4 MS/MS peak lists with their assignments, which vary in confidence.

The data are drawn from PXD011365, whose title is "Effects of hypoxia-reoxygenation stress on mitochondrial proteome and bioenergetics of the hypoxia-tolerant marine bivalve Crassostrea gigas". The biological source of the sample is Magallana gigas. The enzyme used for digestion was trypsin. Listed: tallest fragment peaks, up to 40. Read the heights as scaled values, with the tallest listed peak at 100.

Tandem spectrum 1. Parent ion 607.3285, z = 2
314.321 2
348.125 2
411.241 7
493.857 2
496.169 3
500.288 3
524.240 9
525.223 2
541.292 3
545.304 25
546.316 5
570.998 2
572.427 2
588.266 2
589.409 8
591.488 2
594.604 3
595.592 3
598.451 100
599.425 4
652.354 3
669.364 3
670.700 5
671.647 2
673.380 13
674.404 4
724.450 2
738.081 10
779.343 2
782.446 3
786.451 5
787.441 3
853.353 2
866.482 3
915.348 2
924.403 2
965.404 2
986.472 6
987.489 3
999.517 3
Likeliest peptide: QVAEIQPSSVR
How sure: fairly confident
Marked peaks: 545.304 is y_5+, 673.380 is y_6+, 786.451 is y_7+, 546.316 is y_5+ M+1, 541.292 is b_5+, 669.364 is b_6+, 787.441 is y_7+ M+1, 652.354 is b_6-NH3+

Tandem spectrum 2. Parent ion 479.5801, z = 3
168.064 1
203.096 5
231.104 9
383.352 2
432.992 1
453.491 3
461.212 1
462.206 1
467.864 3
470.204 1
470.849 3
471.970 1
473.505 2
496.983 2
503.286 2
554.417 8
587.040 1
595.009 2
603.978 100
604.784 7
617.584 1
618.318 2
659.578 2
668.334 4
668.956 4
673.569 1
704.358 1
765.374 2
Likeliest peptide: TEVDKVFDEVGAK
How sure: fairly confident
Marked peaks: 231.104 is b_2+, 203.096 is a_2+, 668.334 is y_12++, 765.374 is y_7+, 503.286 is y_5+, 618.318 is y_6+

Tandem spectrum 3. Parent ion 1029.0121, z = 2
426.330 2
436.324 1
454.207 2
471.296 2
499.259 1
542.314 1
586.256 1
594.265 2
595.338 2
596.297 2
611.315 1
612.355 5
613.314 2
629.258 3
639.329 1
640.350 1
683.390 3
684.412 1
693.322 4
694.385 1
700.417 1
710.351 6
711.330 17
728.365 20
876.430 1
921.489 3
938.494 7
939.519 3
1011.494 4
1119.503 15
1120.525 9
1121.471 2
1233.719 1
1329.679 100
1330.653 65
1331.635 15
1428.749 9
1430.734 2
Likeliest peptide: AADSGNLVPLPGETVEASAMK
How sure: tentative
Marked peaks: 1329.679 is y_13+, 728.365 is b_8+, 711.330 is b_8-NH3+, 1428.749 is y_14+, 938.494 is b_10+, 710.351 is b_8-H2O+, 921.489 is b_10-NH3+

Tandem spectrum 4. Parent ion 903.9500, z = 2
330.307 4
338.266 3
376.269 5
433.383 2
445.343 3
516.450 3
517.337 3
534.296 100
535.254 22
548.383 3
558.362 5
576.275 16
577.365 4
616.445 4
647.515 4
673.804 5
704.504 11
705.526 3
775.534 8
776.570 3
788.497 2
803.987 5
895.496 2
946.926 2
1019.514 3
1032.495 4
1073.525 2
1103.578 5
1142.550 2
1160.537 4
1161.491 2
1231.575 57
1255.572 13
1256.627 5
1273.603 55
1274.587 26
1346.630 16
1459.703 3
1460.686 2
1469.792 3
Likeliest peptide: SLFLSDTASPEKSGPDR
How sure: tentative
Could also be: VTRDTANQATESTTRR, doubtful
More than one sequence is compatible with the scan.
Marked peaks (first sequence): 1346.630 is y_13+, 673.804 is y_13++, 1019.514 is b_10+, 1459.703 is y_14+, 1460.686 is y_14+ M+1